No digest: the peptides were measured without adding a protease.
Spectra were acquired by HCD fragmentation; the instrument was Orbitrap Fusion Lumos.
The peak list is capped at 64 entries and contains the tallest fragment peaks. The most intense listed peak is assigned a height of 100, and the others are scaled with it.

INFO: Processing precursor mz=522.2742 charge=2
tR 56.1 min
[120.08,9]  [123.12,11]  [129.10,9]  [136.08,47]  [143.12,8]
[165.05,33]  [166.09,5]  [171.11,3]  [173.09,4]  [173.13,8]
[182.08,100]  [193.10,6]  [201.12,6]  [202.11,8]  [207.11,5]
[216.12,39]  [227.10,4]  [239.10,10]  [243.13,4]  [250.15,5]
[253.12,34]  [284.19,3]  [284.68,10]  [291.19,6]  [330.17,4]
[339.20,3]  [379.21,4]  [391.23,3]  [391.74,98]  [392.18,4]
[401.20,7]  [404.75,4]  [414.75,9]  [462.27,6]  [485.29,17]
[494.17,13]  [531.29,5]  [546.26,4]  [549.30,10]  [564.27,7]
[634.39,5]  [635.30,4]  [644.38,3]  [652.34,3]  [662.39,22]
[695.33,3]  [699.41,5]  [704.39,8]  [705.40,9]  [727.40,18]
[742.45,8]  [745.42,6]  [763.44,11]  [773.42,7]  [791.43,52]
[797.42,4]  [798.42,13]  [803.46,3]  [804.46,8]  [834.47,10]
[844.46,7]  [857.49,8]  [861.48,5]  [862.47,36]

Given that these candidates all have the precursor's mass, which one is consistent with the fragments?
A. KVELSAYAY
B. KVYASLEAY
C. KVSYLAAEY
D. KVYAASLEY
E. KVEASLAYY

B. Totals of matched b and y ions: 4 for A, 8 for B, 3 for C, 4 for D and 3 for E.

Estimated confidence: confident, 99%
Fragment annotation: immonium Y = 136.08 | int(SL-CO) = 173.13 | y1 = 182.08 | int(SL) = 201.12 | int(LE) = 243.13 | y2 = 253.12 | int(SLE) = 330.17 | b3 = 391.23 | int(ASLE) = 401.20 | b4 = 462.27 | b5-H2O = 531.29 | b5 = 549.30 | y5-H2O = 564.27 | a6 = 634.39 | y6-H2O = 635.30 | b6-H2O = 644.38 | b6 = 662.39 | a7 = 763.44 | b7-H2O = 773.42 | b7 = 791.43 | a8 = 834.47 | b8-H2O = 844.46 | b8 = 862.47